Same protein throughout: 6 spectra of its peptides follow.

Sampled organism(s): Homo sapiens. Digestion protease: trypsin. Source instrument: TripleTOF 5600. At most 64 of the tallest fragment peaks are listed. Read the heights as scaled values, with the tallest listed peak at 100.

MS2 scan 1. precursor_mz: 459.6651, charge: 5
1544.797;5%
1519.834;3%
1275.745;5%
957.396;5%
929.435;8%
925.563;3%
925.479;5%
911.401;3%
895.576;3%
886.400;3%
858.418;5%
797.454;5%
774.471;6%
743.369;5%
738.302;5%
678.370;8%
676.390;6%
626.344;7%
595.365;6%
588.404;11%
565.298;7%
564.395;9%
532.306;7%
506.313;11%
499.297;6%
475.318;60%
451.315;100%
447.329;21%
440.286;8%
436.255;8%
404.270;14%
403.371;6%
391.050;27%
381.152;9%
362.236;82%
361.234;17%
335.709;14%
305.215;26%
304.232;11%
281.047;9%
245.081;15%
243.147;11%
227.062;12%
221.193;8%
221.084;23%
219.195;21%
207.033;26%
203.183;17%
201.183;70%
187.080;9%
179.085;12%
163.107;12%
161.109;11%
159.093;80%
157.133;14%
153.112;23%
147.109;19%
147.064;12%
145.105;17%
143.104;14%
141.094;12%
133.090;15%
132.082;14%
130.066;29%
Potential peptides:
1. [iTRAQ8plex]-GILADEDSSRPVWLK[iTRAQ8plex] | 0.99
Peak assignments: 159.093 -> imm(W), 362.236 -> b1, 447.329 -> a2, 451.315 -> y1, 475.318 -> b2, 564.395 -> y2, 588.404 -> b3, 595.365 -> y7^2, 774.471 -> b5, 1544.797 -> b12

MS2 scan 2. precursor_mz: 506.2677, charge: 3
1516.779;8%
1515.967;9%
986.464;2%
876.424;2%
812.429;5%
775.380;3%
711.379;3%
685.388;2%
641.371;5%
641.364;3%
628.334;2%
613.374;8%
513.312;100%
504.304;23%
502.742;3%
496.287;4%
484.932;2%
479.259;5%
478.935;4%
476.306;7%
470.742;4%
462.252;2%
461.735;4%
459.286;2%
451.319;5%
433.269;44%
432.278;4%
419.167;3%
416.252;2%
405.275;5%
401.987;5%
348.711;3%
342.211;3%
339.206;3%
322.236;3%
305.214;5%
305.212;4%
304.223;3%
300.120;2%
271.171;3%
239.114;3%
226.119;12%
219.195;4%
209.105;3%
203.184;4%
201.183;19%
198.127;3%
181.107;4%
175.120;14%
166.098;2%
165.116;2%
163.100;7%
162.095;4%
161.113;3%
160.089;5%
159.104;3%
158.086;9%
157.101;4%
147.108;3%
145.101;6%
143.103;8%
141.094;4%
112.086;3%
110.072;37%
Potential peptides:
1. [iTRAQ8plex]-QAHTM[Oxidation]DPQLR | 0.99
Peak assignments: 110.072 -> imm(H), 112.086 -> imm(R-17), 175.120 -> y1, 181.107 -> int AH-28, 209.105 -> int AH, 226.119 -> int PQ, 239.114 -> int HT, 305.212 -> whole tag, 405.275 -> a1, 433.269 -> b1, 476.306 -> a2, 484.932 -> prec-64^3, 496.287 -> y4-17, 502.742 -> b6^2, 504.304 -> b2, 513.312 -> y4, 613.374 -> a3, 628.334 -> y5, 641.364 -> b3, 711.379 -> y6-64, 775.380 -> y6, 876.424 -> y7, 986.464 -> b6-18, 1516.779 -> prec

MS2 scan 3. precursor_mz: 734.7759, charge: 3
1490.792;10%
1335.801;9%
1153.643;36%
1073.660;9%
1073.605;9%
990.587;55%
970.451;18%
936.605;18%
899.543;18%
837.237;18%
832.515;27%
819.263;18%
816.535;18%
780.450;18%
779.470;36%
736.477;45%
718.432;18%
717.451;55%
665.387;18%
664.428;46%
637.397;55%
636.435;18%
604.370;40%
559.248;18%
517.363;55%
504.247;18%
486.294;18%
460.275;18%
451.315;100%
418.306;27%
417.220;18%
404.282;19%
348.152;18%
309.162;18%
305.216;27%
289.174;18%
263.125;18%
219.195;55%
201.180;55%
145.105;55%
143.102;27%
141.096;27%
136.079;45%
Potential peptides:
1. [iTRAQ8plex]-VLFPATGYLSIVWK[iTRAQ8plex] | 0.99
Peak assignments: 136.079 -> imm(Y), 404.282 -> b1, 451.315 -> y1, 460.275 -> y5-17^2, 517.363 -> b2, 636.435 -> a3, 637.397 -> y2, 664.428 -> b3, 736.477 -> y3, 832.515 -> b5, 990.587 -> b7, 1153.643 -> b8

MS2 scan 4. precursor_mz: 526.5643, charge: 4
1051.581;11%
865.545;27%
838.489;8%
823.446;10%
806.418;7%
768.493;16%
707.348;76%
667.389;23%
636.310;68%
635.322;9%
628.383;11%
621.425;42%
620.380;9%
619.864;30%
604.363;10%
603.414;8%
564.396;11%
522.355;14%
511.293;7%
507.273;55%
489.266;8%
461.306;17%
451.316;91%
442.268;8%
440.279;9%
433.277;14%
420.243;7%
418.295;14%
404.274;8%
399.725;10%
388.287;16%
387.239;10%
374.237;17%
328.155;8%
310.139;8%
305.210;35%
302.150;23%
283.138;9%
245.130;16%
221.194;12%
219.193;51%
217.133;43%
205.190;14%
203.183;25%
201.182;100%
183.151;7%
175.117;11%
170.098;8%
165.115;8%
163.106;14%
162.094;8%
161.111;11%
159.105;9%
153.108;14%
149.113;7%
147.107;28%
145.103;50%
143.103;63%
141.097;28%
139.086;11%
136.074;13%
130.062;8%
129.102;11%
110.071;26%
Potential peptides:
1. [iTRAQ8plex]-SDEAVK[iTRAQ8plex]PFGLK[iTRAQ8plex] | 0.90
Peak assignments: 302.150 -> int PFG, 305.210 -> whole tag, 433.277 -> y5^2, 451.316 -> y1, 489.266 -> b2-18, 507.273 -> b2, 564.396 -> y2, 603.414 -> y3-18, 619.864 -> b6^2, 621.425 -> y3, 636.310 -> b3, 707.348 -> b4, 768.493 -> y4, 806.418 -> b5, 865.545 -> y5

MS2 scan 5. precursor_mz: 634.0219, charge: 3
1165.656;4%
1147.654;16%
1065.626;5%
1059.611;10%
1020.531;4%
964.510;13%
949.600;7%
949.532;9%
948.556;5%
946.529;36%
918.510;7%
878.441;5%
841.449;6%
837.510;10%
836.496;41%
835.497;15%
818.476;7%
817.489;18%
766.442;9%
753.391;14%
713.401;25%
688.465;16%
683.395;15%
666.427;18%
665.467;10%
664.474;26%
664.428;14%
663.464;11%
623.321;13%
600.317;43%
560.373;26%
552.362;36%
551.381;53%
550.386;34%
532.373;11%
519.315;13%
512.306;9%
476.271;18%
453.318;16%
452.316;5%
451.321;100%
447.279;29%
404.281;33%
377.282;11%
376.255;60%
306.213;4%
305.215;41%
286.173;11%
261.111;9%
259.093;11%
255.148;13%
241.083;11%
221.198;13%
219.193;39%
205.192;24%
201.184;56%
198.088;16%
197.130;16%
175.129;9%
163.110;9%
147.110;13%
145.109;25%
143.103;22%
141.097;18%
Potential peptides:
1. [iTRAQ8plex]-AALQEELQLC[Methylthio]K[iTRAQ8plex] | 0.99
Peak assignments: 305.215 -> whole tag, 376.255 -> b1, 447.279 -> b2, 451.321 -> y1, 532.373 -> a3, 560.373 -> b3, 600.317 -> y2, 713.401 -> y3, 841.449 -> y4, 946.529 -> b6, 1059.611 -> b7

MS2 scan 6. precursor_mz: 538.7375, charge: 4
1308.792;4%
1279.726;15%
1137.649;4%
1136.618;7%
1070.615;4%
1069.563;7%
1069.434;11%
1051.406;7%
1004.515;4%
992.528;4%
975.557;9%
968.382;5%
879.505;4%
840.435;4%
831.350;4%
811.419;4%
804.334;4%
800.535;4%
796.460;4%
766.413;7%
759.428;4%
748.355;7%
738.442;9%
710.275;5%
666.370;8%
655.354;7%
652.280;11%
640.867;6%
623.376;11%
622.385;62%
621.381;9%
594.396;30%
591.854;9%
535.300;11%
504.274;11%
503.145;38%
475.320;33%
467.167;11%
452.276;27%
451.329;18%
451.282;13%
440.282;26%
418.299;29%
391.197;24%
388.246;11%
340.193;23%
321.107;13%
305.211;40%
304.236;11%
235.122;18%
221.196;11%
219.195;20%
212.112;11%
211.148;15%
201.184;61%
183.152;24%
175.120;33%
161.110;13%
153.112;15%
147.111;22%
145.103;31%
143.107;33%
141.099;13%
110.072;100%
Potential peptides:
1. [iTRAQ8plex]-FC[Methylthio]FTPHTEEGC[Methylthio]LSER | 0.99
Peak assignments: 110.072 -> imm(H), 175.120 -> y1, 305.211 -> whole tag, 391.197 -> y3, 452.276 -> b1, 504.274 -> y4, 652.280 -> y11^2, 748.355 -> b3, 968.382 -> y8, 1051.406 -> y9-18, 1069.434 -> y9

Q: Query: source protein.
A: Fatty acid synthase (FASN, P49327).